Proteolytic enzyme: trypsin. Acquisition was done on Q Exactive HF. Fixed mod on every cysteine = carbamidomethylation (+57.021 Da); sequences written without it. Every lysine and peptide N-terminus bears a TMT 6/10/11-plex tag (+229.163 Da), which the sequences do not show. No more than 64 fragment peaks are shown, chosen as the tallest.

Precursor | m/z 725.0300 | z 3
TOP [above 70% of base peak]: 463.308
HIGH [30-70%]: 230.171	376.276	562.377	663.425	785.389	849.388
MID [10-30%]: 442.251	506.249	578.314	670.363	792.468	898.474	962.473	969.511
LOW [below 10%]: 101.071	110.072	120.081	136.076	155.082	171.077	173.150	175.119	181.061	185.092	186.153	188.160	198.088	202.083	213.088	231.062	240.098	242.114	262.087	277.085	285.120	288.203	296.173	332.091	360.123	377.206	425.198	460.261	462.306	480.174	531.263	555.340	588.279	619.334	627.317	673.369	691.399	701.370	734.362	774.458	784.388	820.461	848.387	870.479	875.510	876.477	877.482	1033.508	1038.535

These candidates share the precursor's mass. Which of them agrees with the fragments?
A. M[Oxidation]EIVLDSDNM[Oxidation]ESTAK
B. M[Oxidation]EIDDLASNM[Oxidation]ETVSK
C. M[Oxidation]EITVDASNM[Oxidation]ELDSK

B, that is, M[Oxidation]EIDDLASNM[Oxidation]ETVSK. How many b and y ions match? 4 for A, 12 for B and 6 for C.

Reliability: 99%
Assigned peaks: int SN (202.083), cleaved tag (230.171), int DD (231.062), int NM[Oxidation] (262.087), int M[Oxidation]E (277.085), y1 (376.276), b1 (377.206), b2-CH4SO (442.251), y2 (463.308), b2 (506.249), y3 (562.377), b3 (619.334), y4 (663.425), b4-CH4SO (670.363), b4 (734.362), y5-H2O (774.458), b5-CH4SO (785.389), y5 (792.468), b5 (849.388), y6-CH4SO (875.510), b6-CH4SO (898.474), b6 (962.473), b7-CH4SO (969.511), b7 (1033.508)